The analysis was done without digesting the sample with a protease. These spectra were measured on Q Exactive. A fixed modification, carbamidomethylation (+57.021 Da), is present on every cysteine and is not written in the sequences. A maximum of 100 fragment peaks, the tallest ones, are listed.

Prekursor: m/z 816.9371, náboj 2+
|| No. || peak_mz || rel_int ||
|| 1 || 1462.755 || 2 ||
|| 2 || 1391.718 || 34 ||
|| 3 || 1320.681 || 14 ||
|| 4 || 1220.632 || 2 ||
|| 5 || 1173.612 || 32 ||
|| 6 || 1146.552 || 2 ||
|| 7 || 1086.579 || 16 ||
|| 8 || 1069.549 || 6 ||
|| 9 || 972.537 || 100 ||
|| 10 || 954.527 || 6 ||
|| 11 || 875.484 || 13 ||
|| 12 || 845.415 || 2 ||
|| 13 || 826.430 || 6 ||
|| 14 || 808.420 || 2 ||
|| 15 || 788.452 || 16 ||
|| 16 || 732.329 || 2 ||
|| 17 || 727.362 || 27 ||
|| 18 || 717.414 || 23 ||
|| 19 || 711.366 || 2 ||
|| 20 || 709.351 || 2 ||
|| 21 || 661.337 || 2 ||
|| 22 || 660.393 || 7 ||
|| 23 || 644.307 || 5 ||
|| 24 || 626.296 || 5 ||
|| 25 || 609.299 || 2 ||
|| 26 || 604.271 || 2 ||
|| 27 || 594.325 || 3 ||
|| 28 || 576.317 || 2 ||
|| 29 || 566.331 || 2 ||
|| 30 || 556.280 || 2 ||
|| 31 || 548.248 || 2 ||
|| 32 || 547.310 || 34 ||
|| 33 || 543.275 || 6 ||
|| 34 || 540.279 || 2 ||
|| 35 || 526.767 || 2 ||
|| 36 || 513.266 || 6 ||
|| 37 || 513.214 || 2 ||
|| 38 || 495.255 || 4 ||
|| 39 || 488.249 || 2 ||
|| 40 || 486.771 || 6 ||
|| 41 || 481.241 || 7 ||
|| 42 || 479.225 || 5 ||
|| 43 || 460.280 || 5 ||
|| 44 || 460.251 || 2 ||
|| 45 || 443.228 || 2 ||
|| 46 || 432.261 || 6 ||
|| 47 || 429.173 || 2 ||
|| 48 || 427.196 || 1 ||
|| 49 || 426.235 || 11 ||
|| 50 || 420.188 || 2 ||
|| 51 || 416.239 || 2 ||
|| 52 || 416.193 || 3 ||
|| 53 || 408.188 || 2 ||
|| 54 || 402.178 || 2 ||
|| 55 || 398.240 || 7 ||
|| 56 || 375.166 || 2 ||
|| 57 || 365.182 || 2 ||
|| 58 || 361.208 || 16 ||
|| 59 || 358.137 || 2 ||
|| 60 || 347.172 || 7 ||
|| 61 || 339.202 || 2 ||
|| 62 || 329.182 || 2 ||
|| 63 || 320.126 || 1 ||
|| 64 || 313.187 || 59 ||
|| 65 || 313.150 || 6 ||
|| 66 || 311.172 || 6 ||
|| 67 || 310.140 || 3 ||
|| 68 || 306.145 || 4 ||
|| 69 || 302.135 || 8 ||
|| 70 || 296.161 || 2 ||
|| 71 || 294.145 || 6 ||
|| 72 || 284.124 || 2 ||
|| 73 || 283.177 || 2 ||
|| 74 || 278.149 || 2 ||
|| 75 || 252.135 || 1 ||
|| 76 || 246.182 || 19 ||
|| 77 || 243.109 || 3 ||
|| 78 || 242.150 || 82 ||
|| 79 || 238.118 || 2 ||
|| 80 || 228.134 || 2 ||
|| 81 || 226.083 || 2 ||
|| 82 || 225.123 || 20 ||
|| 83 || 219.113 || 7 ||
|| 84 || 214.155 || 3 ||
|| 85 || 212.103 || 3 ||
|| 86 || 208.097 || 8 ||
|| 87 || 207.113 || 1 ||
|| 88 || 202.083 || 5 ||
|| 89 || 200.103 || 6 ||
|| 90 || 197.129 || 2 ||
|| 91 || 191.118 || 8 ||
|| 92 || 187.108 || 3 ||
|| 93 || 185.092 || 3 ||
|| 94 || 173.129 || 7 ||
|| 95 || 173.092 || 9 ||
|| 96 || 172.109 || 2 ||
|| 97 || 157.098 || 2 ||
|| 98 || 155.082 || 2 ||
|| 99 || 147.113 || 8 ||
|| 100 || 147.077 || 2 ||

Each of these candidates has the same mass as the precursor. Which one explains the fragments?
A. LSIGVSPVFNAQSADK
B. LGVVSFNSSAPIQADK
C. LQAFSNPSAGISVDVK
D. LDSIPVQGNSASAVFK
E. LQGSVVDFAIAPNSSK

Result: C, LQAFSNPSAGISVDVK. The counts of b and y ions that match are 1 for A, 2 for B, 18 for C, 1 for D and 3 for E.

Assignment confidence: 99%
Fragment assignments: 147.11 y1 | 157.10 int. PS-CO | 172.11 int. QA-CO | 185.09 int. PS | 187.11 int. SV | 191.12 int. AF-CO | 200.10 int. QA | 202.08 int. SN | 212.10 int. NP | 214.16 a2 | 219.11 int. AF | 225.12 b2-NH3 | 242.15 b2 | 246.18 y2 | 284.12 int. SVD-H2O | 296.16 b3-NH3 | 302.14 int. SVD | 306.15 int. AFS | 313.15 int. PSAG | 313.19 b3 | 329.18 int. SAGI | 347.17 int. QAF | 361.21 y3 | 420.19 int. AFSN | 426.24 int. PSAGI | 432.26 a4 | 443.23 b4-NH3 | 460.25 b4 | 460.28 y4 | 486.77 y10(2+) | 513.27 int. PSAGIS | 547.31 y5 | 644.31 b6-NH3 | 660.39 y6 | 661.34 b6 | 717.41 y7 | 788.45 y8 | 808.42 precursor-NH3(2+) | 845.42 b8 | 875.48 y9 | 954.53 y10-H2O | 972.54 y10 | 1320.68 y13 | 1391.72 y14